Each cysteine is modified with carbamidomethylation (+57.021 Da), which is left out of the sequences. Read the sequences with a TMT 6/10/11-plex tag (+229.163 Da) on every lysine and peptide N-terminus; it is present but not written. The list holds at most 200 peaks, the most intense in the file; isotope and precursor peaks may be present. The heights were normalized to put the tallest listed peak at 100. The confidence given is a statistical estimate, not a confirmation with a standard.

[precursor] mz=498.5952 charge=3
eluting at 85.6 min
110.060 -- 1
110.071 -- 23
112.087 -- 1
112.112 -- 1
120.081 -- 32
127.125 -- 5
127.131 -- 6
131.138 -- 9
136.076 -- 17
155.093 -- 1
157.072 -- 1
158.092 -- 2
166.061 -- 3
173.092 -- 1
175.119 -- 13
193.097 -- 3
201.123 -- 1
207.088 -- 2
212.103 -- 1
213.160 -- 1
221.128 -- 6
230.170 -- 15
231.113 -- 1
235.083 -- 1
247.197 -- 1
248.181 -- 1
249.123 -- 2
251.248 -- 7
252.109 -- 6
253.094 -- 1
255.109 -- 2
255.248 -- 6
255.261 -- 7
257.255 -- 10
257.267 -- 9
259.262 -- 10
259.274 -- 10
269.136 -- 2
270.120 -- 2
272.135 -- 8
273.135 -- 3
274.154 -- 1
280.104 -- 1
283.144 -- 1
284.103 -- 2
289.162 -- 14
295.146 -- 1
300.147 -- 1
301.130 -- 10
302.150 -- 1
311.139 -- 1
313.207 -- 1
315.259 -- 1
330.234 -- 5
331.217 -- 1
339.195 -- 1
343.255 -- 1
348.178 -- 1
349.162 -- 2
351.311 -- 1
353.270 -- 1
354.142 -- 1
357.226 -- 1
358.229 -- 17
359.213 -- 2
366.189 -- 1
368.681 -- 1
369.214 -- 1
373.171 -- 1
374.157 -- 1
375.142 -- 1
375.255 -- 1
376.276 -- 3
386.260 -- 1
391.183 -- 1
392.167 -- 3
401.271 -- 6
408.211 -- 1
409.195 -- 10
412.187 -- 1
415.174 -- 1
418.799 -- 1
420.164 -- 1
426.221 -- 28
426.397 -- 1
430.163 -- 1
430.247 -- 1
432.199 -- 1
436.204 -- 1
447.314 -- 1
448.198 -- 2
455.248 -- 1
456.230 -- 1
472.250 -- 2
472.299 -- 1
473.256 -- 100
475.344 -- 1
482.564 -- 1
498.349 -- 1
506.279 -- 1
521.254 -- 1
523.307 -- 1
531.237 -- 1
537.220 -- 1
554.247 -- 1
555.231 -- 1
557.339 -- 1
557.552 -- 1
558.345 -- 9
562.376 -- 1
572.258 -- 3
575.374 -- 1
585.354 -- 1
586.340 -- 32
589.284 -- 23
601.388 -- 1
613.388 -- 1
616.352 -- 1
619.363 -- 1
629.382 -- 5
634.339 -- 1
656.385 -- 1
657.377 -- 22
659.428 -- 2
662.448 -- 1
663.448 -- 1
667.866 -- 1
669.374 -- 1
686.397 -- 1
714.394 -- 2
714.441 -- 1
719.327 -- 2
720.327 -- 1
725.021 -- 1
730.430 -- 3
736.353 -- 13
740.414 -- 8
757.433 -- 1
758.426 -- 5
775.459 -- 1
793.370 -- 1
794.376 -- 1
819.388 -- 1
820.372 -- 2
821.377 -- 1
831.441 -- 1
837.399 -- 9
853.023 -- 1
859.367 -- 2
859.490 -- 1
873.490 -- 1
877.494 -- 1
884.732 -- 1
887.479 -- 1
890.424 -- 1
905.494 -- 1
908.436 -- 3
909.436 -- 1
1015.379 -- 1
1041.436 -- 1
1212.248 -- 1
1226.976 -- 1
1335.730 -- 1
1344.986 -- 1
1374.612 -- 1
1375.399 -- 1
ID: QDLATFYHNR
P(correct): 0.99
Formula: C64[13C]4H101N18[15N]O19 | Backbone bonds with an ion: 9 of 9 | Neutral mass: 1492.764 Da | Stretches of unproven order: none
Ion assignments: H immonium at 110.071, R-NH3 immonium at 112.087, F immonium at 120.081, tag reporter at 127.125, tag reporter at 127.131, tag reporter at 131.138, Y immonium at 136.076, y1-NH3 at 158.092, internal-AT at 173.092, y1 at 175.119, internal-TF-CO at 221.128, intact tag at 230.170, internal-TF-H2O at 231.113, internal-TF at 249.123, internal-HN at 252.109, y2-NH3 at 272.135, internal-YH-CO at 273.135, internal-FY-CO at 283.144, y2 at 289.162, y4^2+ at 295.146, internal-YH at 301.130, internal-FY at 311.139, a1 at 330.234, b1 at 358.229, y5^2+ at 368.681, y3-H2O at 408.211, y3-NH3 at 409.195, internal-TFY at 412.187, internal-YHN at 415.174, y3 at 426.221, internal-FYH at 448.198, b2-H2O at 455.248, b2-NH3 at 456.230, b2 at 473.256, a3 at 558.345, y4-NH3 at 572.258, b3 at 586.340, y4 at 589.284, a4 at 629.382, b4 at 657.377, y5-NH3 at 719.327, y5-NH3 13C at 720.327, a5 at 730.430, y5 at 736.353, b5-H2O at 740.414, b5 at 758.426, y6-H2O at 819.388, y6-NH3 at 820.372, y6-NH3 13C at 821.377, y6 at 837.399, a6 at 877.494, b6-H2O at 887.479, y7-H2O at 890.424, b6 at 905.494, y7 at 908.436, y7 13C at 909.436

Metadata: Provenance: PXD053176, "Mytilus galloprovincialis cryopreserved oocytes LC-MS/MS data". Origin (species): Mytilus galloprovincialis. Sample details: material: oocytes; multiplexed conditions: seawater control, DMSO 1.5 M, ethylene glycol 1.5 M, each cryoprotectant with flash freezing or monitored slow freezing; fraction: 4. The peptides result from digestion with trypsin. Measured on LTQ Orbitrap Elite.